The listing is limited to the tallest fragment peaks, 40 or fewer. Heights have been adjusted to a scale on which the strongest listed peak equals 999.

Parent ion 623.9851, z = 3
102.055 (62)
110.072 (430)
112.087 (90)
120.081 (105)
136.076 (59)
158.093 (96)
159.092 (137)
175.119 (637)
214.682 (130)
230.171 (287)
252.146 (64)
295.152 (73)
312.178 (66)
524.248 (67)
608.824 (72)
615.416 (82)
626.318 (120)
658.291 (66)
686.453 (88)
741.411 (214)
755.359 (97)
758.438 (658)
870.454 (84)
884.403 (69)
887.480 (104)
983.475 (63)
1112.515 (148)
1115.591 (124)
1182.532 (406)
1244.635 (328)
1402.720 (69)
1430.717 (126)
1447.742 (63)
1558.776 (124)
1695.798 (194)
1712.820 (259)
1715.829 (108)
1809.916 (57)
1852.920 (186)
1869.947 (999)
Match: RK(+229.16)EDEVEEWQHR (prob. 99%)
Chemical formula: C77[13C]4H125N24[15N]O26; Calculated monoisotopic mass: 1868.9332 Da; Share of listed intensity explained: 73%; Backbone bonds with an ion: 8 of 11; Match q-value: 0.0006; From protein: Ezrin (EZR, P15311); Species: Homo sapiens; Order not fixed by the main ion series: R1-D4
Fragment matches: 175.119 -> y1, 312.178 -> y2, 626.318 -> y4, 755.359 -> y5, 884.403 -> y6, 983.475 -> y7, 1112.515 -> y8, 758.438 -> b4, 887.480 -> b5, 1115.591 -> b7, 1244.635 -> b8, 1430.717 -> b9, 1558.776 -> b10, 158.093 -> y1-NH3, 295.152 -> y2-NH3, 741.411 -> b4-NH3, 870.454 -> b5-NH3, 615.416 -> a3, 1402.720 -> a9, 1869.947 -> parent, 102.055 -> E immonium, 110.072 -> H immonium, 112.087 -> R-NH3 immonium, 159.092 -> W immonium, 230.171 -> cleaved tag

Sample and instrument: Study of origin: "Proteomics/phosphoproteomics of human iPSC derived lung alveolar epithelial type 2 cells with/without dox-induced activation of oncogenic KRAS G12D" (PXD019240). Species: Homo sapiens. Recorded for this sample: strain: iPSC line with NKX2-1 GFP and SFTPC tdTomato reporters; material: iPSC-derived alveolar epithelial type 2 cells; genotype: doxycycline-inducible KRAS G12D in AAVS1; extract: whole proteome; tmt mix: doxycycline vs vehicle. The proteins underwent trypsin digestion. The spectra were recorded on Q Exactive HF-X. The peak lists were processed by MaxQuant, which moves fragments of known charge to their 1+ m/z.